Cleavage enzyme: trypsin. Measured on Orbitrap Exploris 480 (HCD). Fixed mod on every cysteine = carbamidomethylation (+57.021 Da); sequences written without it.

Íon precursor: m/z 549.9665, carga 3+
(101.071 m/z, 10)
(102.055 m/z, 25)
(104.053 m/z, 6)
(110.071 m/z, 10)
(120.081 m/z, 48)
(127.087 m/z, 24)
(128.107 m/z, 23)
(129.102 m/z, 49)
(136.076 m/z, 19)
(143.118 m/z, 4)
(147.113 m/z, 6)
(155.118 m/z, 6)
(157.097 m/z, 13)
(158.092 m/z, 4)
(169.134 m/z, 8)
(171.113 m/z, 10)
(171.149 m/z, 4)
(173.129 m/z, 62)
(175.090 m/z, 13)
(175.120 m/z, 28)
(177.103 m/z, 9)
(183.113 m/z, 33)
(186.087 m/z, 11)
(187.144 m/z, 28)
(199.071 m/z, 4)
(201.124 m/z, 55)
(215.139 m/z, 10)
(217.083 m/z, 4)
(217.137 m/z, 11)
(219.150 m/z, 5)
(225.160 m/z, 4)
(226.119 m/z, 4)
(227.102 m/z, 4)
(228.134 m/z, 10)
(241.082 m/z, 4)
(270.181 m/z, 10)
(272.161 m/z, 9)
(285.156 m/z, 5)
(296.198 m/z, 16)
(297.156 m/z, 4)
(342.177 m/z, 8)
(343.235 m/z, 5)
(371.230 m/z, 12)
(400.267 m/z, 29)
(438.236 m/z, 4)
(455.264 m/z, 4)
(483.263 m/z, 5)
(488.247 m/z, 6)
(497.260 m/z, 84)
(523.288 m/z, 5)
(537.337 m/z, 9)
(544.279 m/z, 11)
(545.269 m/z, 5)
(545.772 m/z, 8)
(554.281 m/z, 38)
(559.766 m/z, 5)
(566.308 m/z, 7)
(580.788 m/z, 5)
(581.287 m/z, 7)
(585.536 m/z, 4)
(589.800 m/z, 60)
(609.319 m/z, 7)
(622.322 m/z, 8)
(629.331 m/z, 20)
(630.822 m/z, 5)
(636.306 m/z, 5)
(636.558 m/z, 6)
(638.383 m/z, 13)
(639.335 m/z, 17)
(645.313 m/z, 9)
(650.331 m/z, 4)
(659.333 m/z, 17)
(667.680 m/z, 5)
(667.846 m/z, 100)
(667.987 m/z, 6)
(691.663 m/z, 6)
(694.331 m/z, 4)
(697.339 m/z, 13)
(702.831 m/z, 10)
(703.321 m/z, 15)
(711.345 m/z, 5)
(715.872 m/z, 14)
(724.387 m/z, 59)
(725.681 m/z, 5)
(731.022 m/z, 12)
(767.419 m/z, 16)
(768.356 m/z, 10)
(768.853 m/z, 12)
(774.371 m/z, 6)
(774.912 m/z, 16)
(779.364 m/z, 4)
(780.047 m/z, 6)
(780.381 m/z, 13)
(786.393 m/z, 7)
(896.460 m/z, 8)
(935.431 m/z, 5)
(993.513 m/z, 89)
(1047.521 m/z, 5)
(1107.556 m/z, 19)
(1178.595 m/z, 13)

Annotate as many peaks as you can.
102.055: imm E
110.071: imm H
129.102: int(GV-CO)
143.118: int(LG-CO)
157.097: int(GV)
158.092: y1-NH3
171.113: int(LG)
173.129: a2
175.120: y1
183.113: b2-H2O
186.087: int(AN)
187.144: int(TL-CO)
201.124: b2
215.139: int(TL)
227.102: int(PE)
228.134: int(GVA)
270.181: int(LGV)
272.161: int(TLG)
285.156: int(VAN)
296.198: b3-H2O
342.177: int(GVAN)
343.235: a4
371.230: b4
400.267: y3
483.263: y13(3+)
497.260: y8(2+)
545.772: y9-NH3(2+)
554.281: y9(2+)
581.287: y10-NH3(2+)
589.800: y10(2+)
630.822: y11-NH3(2+)
639.335: y11(2+)
659.333: y12-NH3(2+)
667.846: y12(2+)
715.872: y13-NH3(2+)
724.387: y13(2+)
767.419: y6
774.912: y14(2+)
896.460: y7
993.513: y8
1107.556: y9
1178.595: y10

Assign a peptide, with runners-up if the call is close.
VTLGVANPEETHPKR 99%